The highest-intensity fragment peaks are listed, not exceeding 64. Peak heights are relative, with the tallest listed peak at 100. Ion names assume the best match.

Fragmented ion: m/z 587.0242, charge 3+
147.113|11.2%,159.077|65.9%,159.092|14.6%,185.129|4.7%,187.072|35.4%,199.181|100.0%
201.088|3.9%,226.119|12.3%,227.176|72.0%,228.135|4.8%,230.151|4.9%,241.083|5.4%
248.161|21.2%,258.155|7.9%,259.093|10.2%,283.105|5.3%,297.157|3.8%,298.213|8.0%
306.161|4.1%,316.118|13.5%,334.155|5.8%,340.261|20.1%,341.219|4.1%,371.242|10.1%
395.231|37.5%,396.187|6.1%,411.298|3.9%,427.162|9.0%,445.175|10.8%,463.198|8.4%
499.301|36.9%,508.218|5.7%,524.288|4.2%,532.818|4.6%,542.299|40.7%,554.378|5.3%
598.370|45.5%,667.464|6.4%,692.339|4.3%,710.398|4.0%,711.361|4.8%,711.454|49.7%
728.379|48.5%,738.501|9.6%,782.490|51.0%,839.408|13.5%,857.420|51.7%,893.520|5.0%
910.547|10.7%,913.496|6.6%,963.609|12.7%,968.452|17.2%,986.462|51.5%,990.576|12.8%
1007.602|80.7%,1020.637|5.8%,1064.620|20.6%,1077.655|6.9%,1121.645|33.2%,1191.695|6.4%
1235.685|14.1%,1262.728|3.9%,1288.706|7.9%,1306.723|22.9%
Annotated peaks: no assignments
Putative peptide: none found

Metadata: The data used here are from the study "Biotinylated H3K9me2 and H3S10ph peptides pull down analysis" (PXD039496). Sample source (organism): Mus musculus. Sample conditions: strain: EGFP-SSC cell line; material: spermatogonial stem cell lysate; time: 48 h differentiation co-culture; extract: biotin-streptavidin peptide pull-down, on-bead digest. For digestion, trypsin was used. What were the spectra measured on? Orbitrap Fusion Lumos. Note that fragments of known charge are reported as if singly charged.